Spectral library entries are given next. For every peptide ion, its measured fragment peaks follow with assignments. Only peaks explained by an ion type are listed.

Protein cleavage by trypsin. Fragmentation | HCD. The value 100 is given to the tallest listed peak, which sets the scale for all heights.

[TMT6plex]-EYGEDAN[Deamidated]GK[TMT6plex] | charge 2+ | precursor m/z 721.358
136.075 Th / 4 "imm Y"
230.169 Th / 100 "whole tag"
302.097 Th / 3 "internal GED"
331.216 Th / 30 "a1"
359.211 Th / 52 "b1"
376.274 Th / 13 "y1"
433.295 Th / 90 "y2"
494.278 Th / 11 "a2"
522.272 Th / 18 "b2"
548.320 Th / 14 "y3"
579.294 Th / 10 "b3"
619.357 Th / 35 "y4"
680.340 Th / 10 "a4"
708.335 Th / 18 "b4"
712.354 Th / 6 "prec-H2O^2+"
734.383 Th / 14 "y5"
823.361 Th / 58 "b5"
845.414 Th / 2 "y6-H2O"
863.423 Th / 5 "y6"
894.396 Th / 10 "b6"
920.445 Th / 20 "y7"
991.411 Th / 3 "b7-H2O"
1009.423 Th / 53 "b7"
1066.442 Th / 5 "b8"
1083.508 Th / 25 "y8"
Estimated confidence: almost certain

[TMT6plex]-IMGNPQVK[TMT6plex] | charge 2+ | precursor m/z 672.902
226.117 Th / 8 "internal PQ"
230.169 Th / 100 "whole tag"
303.110 Th / 3 "internal MGN"
315.258 Th / 28 "a1"
325.185 Th / 4 "internal PQV"
343.252 Th / 40 "b1"
376.273 Th / 47 "y1"
446.298 Th / 2 "a2"
474.292 Th / 17 "b2"
475.341 Th / 17 "y2"
531.313 Th / 15 "b3"
586.372 Th / 4 "y3-NH3"
603.398 Th / 5 "y3"
617.360 Th / 18 "a4"
645.354 Th / 49 "b4"
664.389 Th / 11 "prec-NH3^2+"
682.441 Th / 2 "y4-H2O"
700.450 Th / 59 "y4"
742.408 Th / 4 "b5"
797.465 Th / 2 "y5-NH3"
814.492 Th / 6 "y5"
842.468 Th / 6 "a6"
853.439 Th / 2 "b6-NH3"
870.464 Th / 19 "b6"
871.515 Th / 13 "y6"
941.537 Th / 5 "a7"
969.532 Th / 9 "b7"
985.528 Th / 2 "y7-NH3"
1002.552 Th / 25 "y7"
Estimated confidence: almost certain

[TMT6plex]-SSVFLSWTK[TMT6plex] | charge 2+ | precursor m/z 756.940
120.080 Th / 8 "imm F"
159.091 Th / 12 "imm W"
219.146 Th / 3 "internal VF-CO"
230.169 Th / 100 "whole tag"
247.143 Th / 2 "internal VF"
289.206 Th / 12 "a1"
317.200 Th / 34 "b1"
330.180 Th / 2 "internal FLS-H2O"
348.190 Th / 3 "internal FLS"
376.238 Th / 21 "a2"
376.273 Th / 36 "y1"
386.221 Th / 7 "b2-H2O"
404.232 Th / 64 "b2"
459.309 Th / 3 "y2-H2O"
475.305 Th / 40 "a3"
477.320 Th / 38 "y2"
485.288 Th / 10 "b3-H2O"
503.299 Th / 62 "b3"
622.372 Th / 19 "a4"
632.358 Th / 4 "b4-H2O"
650.367 Th / 73 "b4"
663.398 Th / 27 "y3"
732.418 Th / 5 "y4-H2O"
735.455 Th / 11 "a5"
747.935 Th / 2 "prec-H2O^2+"
750.429 Th / 37 "y4"
763.449 Th / 40 "b5"
822.486 Th / 6 "a6"
832.472 Th / 15 "b6-H2O"
850.480 Th / 34 "b6"
863.511 Th / 19 "y5"
1008.567 Th / 6 "a7"
1010.579 Th / 20 "y6"
1018.550 Th / 6 "b7-H2O"
1036.559 Th / 3 "b7"
1109.646 Th / 5 "y7"
1137.608 Th / 3 "b8"
1196.677 Th / 3 "y8"
Estimated confidence: almost certain

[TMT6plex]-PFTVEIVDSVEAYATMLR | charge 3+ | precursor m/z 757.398
120.080 Th / 18 "imm F"
136.075 Th / 23 "imm Y"
159.112 Th / 8 "internal SV-CO"
175.118 Th / 17 "y1"
187.106 Th / 5 "internal SV"
229.117 Th / 8 "internal VE"
230.169 Th / 20 "whole tag"
235.107 Th / 10 "internal AY"
245.129 Th / 3 "internal ML"
271.174 Th / 8 "y2-NH3"
288.202 Th / 5 "y2"
336.153 Th / 5 "internal YAT"
342.199 Th / 9 "internal VEI"
364.149 Th / 4 "internal EAY"
419.241 Th / 7 "y3"
474.288 Th / 9 "b2"
520.286 Th / 8 "y4"
557.324 Th / 4 "b3-H2O"
575.335 Th / 22 "b3"
591.323 Th / 13 "y5"
656.394 Th / 7 "b4-H2O"
674.403 Th / 33 "b4"
754.387 Th / 16 "y6"
775.450 Th / 8 "a5"
803.443 Th / 100 "b5"
825.421 Th / 29 "y7"
916.525 Th / 37 "b6"
936.453 Th / 4 "y8-H2O"
954.463 Th / 28 "y8"
1130.628 Th / 4 "b8"
1131.625 Th / 5 "b8 isotope"
1140.564 Th / 7 "y10"
1199.650 Th / 8 "b9-H2O"
1200.652 Th / 10 "b9-H2O isotope"
1255.591 Th / 6 "y11"
Estimated confidence: almost certain